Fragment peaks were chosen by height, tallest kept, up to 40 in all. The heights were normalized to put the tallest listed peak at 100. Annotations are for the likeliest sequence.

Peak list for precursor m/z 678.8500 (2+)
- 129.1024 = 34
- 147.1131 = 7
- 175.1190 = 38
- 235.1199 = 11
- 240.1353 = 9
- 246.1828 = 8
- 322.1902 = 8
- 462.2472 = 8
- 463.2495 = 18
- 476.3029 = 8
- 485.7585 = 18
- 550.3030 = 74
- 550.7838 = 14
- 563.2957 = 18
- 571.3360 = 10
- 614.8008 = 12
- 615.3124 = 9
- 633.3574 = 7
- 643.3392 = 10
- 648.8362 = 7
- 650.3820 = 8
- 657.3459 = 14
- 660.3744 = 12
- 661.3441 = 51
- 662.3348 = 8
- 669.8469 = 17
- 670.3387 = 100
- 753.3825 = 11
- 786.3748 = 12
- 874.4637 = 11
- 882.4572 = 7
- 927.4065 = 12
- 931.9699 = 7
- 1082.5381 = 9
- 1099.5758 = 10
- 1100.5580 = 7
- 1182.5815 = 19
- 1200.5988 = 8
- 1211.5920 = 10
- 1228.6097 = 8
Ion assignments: 175.1190 y1 +R, 657.3459 y4 +YYR, 485.7585 y7++ +ALE, 614.8008 y9++ +EE, 1182.5815 b9, 240.1353 b2-H2O, 669.8469 p-H2O++, 670.3387 p-NH3++
Proposed peptides:
- KEEALEYYRR: high, 99%
Mods: none; Chemical formula: C60H93N17O19; Calculated mass: 1355.6834 Da; Matched intensity: 34%; Cleavages seen: 4 of 9; Protein match: FAD-dependent pyridine nucleotide-disulfide oxidoreductase (Celly_2031, F0RDU2); Position in protein: 73-82; Organism: Cellulophaga lytica; Order not shown by the fragments: A4-E6, Y7-R9

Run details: Species listed for the study: Cellulophaga lytica and Pseudosulfitobacter pseudonitzschiae. Recorded for this sample: material: cells from agar colonies; medium: RMAR agar (1.2% agar). Digestion protease: trypsin. Spectra were recorded on Orbitrap Exploris 480 using HCD fragmentation.